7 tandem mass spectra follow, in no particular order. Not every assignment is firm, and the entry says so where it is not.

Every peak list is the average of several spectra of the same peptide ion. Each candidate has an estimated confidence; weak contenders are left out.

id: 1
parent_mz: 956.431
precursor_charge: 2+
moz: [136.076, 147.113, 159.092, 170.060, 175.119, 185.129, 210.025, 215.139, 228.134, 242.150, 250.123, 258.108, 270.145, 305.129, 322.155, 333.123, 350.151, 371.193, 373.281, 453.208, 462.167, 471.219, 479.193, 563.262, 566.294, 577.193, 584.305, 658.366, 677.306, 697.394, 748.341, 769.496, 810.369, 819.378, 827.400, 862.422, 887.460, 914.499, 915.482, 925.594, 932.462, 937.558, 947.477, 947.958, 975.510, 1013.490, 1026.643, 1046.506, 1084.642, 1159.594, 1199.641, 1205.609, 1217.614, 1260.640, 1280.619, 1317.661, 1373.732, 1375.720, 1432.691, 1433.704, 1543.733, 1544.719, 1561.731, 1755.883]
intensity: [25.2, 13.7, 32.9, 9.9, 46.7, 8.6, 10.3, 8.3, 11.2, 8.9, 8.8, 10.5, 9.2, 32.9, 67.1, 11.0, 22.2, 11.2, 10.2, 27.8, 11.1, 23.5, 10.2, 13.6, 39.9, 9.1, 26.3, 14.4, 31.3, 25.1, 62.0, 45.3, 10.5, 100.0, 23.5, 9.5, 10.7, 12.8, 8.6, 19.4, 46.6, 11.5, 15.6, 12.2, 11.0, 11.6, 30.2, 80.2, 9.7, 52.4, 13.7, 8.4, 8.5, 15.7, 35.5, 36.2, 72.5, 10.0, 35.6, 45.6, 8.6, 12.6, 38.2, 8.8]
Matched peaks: 136.08 -> immonium Y, 159.09 -> immonium W, 175.12 -> y1, 322.16 -> a2, 350.15 -> b2, 371.19 -> internal N[+0.9840]LAA, 479.19 -> b3, 563.26 -> y4, 677.31 -> y5, 748.34 -> y6, 819.38 -> y7, 932.46 -> y8
Match: WYEDGTLN[+0.9840]LAANC[+57.0215]LDR
P(correct): 99%
Mods: deamidation on N8 and carbamidomethylation on C13
Chemical formula: C82H122N22O29S

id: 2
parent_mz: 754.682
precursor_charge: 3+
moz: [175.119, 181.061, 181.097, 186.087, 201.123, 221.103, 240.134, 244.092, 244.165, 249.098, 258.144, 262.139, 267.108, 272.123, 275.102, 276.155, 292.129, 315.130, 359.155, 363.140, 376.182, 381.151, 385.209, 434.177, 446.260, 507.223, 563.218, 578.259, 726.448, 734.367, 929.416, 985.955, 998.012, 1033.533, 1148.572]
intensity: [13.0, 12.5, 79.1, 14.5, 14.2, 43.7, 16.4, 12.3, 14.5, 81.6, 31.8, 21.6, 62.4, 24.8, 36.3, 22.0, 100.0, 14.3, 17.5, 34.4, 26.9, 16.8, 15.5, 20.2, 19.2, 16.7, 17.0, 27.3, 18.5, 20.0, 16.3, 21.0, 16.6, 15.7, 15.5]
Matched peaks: 262.14 -> y2, 275.10 -> b2-NH3, 292.13 -> b2, 359.16 -> y3-NH3, 376.18 -> y3, 507.22 -> y4, 578.26 -> y5, 734.37 -> y13^2, 929.42 -> y16^2, 985.96 -> y17^2, 1148.57 -> y11
Match: YQIDC[+57.0215]DYRPGGLFVAMNDK
P(correct): 90%
Mods: carbamidomethylation on C5
Chemical formula: C99H148N26O31S2

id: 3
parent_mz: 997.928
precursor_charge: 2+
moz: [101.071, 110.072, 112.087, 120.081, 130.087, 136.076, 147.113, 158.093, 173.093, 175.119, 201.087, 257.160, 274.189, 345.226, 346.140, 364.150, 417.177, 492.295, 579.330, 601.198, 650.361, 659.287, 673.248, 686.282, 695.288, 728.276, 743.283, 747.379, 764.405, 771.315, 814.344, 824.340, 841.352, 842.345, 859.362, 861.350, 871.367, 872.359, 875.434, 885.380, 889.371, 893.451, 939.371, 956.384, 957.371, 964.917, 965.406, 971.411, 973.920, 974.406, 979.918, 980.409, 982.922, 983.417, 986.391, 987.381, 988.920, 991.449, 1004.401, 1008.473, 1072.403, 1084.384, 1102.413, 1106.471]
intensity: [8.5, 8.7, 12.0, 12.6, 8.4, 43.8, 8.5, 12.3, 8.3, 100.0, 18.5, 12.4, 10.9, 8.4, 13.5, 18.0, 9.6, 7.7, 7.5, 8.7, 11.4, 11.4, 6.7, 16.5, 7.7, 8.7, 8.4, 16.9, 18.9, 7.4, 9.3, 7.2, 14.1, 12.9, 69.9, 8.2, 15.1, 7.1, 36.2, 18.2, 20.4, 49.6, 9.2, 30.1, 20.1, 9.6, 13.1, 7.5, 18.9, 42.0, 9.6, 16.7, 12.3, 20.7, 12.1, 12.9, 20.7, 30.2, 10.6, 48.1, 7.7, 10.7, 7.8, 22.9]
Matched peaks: 101.07 -> immonium Q, 112.09 -> immonium R-NH3, 120.08 -> immonium F, 136.08 -> immonium Y, 158.09 -> y1-NH3, 173.09 -> a2, 175.12 -> y1, 201.09 -> b2, 257.16 -> y2-NH3, 274.19 -> y2, 345.23 -> y3, 346.14 -> b3-H2O, 364.15 -> b3, 417.18 -> b4-H2O, 492.30 -> y4, 579.33 -> y5, 650.36 -> y6, 747.38 -> y7-NH3, 764.41 -> y7, 875.43 -> y8-H2O, 889.37 -> y16-NH3^2, 893.45 -> y8, 987.38 -> b9, 988.92 -> parent-H2O^2, 991.45 -> y9-NH3, 1008.47 -> y9, 1102.41 -> b10
Match: EAYAQLSADDENASFAVR with a potassium ion in place of a proton (+37.956 Da) (unlocalised)
P(correct): 99%

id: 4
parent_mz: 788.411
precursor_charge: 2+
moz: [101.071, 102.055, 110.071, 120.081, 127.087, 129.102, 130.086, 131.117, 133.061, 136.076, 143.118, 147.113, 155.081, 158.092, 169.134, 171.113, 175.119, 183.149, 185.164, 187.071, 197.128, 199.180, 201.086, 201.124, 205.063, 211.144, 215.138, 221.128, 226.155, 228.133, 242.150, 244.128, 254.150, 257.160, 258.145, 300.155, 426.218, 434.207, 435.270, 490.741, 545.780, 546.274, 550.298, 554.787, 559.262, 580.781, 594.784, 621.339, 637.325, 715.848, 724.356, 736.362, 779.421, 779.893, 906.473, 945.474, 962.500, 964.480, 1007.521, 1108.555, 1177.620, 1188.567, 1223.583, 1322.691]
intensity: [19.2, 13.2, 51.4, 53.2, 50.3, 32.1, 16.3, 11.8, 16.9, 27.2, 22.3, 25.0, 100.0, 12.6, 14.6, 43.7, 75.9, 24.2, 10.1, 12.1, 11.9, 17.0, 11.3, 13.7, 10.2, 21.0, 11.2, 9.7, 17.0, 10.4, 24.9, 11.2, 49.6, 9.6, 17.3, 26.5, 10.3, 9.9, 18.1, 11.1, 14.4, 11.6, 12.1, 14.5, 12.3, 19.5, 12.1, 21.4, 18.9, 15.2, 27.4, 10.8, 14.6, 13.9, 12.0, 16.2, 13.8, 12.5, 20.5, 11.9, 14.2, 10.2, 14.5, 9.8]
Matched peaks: 101.07 -> immonium Q, 102.06 -> immonium E, 127.09 -> a2, 129.10 -> y1-H2O, 130.09 -> y1-NH3, 147.11 -> y1, 155.08 -> b2, 226.16 -> a3, 254.15 -> b3, 257.16 -> y2-H2O, 258.15 -> y2-NH3, 779.89 -> parent-NH3^2, 1188.57 -> b12
Match: GPVVDENALIAALQK with a potassium ion in place of a proton (+37.956 Da); the site is not settled
P(correct): 90%

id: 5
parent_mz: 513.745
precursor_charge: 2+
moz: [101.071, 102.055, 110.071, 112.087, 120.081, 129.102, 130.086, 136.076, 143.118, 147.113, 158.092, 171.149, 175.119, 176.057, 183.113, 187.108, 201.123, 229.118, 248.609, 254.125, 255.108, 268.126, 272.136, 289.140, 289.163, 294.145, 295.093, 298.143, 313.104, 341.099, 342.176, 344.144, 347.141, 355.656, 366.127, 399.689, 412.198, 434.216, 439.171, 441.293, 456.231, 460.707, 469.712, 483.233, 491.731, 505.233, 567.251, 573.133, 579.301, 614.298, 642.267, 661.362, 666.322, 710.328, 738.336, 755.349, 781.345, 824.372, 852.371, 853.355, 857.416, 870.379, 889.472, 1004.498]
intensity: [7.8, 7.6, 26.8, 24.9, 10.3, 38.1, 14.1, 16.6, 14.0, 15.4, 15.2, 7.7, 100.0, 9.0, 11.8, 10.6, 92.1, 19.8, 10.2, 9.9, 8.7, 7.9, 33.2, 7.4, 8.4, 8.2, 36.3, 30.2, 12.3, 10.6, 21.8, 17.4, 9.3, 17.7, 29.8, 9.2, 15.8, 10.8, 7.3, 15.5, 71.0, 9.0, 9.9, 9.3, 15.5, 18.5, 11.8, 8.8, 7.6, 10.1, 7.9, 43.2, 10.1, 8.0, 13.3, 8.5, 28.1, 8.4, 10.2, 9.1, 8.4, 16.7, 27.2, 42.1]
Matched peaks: 112.09 -> immonium R-NH3, 158.09 -> y1-NH3, 175.12 -> y1, 272.14 -> y2-NH3, 289.16 -> y2, 366.13 -> b3, 505.23 -> parent-NH3^2, 661.36 -> y6, 824.37 -> a8, 852.37 -> b8, 889.47 -> y8
Match: DLDVTATNR and a sodium ion in place of a proton (+21.982 Da), position not fixed by the fragments
P(correct): 99%

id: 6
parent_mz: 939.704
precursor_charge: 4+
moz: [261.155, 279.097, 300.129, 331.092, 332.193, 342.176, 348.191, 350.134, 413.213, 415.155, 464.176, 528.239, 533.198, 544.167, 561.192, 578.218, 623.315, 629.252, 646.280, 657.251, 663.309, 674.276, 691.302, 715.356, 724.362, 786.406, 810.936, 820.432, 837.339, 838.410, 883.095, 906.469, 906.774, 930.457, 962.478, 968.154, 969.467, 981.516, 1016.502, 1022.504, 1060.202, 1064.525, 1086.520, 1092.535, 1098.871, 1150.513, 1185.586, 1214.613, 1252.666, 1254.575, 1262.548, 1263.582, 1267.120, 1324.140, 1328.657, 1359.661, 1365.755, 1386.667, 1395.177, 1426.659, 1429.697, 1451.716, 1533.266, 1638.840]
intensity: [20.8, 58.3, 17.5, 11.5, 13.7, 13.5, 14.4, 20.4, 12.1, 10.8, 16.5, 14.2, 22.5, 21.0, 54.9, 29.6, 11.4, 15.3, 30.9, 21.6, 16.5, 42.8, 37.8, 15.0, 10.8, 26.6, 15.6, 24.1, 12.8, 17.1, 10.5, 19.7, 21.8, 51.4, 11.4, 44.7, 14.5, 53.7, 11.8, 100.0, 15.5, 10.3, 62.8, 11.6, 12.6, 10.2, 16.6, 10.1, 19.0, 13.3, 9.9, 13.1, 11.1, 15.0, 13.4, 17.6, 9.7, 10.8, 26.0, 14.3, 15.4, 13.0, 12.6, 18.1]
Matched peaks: 261.16 -> y2, 279.10 -> b2, 300.13 -> internal ANN, 332.19 -> y3, 342.18 -> internal NNI, 348.19 -> internal YLA, 350.13 -> b3, 413.21 -> internal ANNI, 415.16 -> internal DANN, 464.18 -> b4, 561.19 -> b5-NH3, 578.22 -> b5, 623.32 -> y6, 663.31 -> a6, 674.28 -> b6-NH3, 691.30 -> b6, 715.36 -> y13^2, 724.36 -> y7, 820.43 -> y15^2, 837.34 -> b7-NH3, 838.41 -> y8, 883.10 -> y24^3, 906.47 -> y17^2, 906.77 -> y25^3, 930.46 -> y26^3, 968.15 -> y27^3, 1022.50 -> y28^3, 1060.20 -> y29^3, 1086.52 -> y10, 1185.59 -> y22^2, 1214.61 -> y11, 1267.12 -> y23^2, 1324.14 -> y24^2, 1328.66 -> y12, 1359.66 -> y25^2, 1395.18 -> y26^2, 1429.70 -> y13, 1451.72 -> y27^2
Match: YDANNIYLAANYGETRN[+0.9840]ATPITNKFTNTSGFANK
P(correct): 98%
Mods: deamidation on N17
Chemical formula: C165H247N45O56

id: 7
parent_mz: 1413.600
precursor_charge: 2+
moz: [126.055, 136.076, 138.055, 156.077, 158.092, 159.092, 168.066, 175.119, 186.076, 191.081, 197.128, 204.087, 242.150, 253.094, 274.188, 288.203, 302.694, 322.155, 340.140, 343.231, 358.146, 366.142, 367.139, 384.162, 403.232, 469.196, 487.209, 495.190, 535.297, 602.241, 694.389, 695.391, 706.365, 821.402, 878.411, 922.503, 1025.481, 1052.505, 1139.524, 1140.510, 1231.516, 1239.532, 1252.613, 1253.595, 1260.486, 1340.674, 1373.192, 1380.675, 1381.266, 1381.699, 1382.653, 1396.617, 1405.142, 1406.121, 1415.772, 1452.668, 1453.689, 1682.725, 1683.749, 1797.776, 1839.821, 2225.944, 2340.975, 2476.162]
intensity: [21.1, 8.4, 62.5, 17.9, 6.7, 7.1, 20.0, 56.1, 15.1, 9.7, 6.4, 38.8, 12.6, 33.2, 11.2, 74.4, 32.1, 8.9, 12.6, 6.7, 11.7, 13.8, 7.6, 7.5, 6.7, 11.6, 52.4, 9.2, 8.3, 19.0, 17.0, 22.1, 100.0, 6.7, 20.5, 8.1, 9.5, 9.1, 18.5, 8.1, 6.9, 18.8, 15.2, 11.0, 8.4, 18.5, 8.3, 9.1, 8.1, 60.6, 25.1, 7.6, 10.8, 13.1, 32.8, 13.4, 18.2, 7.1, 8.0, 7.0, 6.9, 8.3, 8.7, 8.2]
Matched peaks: 136.08 -> immonium Y, 158.09 -> y1-NH3, 159.09 -> immonium W, 175.12 -> y1, 274.19 -> y2, 322.16 -> a2, 367.14 -> internal HN[+0.9840]GG, 469.20 -> b3-H2O, 487.21 -> b3, 535.30 -> y4, 602.24 -> b4, 706.37 -> y6, 821.40 -> y7, 878.41 -> y8, 1025.48 -> y9, 1139.52 -> y10, 1140.51 -> y10+i, 1252.61 -> y11, 1253.60 -> y11+i, 1452.67 -> y13, 1453.69 -> y13+i, 1682.73 -> y15, 1683.75 -> y15+i
Match: YWHN[+0.9840]GGQWNDDAELNFGN[+0.9840]GNFNVR
P(correct): 45%
Other contenders: YWHNGGQWN[+0.9840]DDAELNFGN[+0.9840]GNFNVR, 45%; YWHNGGQWNDDAELN[+0.9840]FGN[+0.9840]GNFNVR, 10%
Same sequence; the site is what is uncertain.

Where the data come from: The material is from Escherichia coli. Ions fragmented via HCD.